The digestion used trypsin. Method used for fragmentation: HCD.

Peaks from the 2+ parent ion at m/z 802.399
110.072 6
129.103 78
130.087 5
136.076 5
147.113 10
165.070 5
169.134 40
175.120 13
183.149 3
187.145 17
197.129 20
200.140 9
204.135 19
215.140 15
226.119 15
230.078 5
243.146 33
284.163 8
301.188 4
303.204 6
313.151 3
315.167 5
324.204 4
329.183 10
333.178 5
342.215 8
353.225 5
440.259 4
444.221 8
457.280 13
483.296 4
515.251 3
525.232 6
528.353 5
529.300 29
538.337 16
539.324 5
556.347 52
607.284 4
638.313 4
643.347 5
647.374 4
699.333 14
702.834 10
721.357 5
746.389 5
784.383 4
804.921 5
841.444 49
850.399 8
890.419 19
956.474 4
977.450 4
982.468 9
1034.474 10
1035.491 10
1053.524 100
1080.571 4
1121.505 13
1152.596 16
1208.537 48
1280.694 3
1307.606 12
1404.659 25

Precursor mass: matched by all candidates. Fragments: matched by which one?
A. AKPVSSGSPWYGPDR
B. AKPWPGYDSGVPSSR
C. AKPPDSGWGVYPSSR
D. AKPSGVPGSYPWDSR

AKPVSSGSPWYGPDR (A).

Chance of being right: 99%
Peak identities: y11 = 1208.537, y13 = 1404.659, y7 = 890.419, y10 = 1121.505, y1 = 175.120, y12 = 1307.606, y9 = 1034.474, y13^2 = 702.834, b2 = 200.140, PVS internal = 284.163, y4 = 444.221, immonium Y = 136.076, y8 = 977.450, y5 = 607.284, b5 = 483.296, PVSSGS internal = 515.251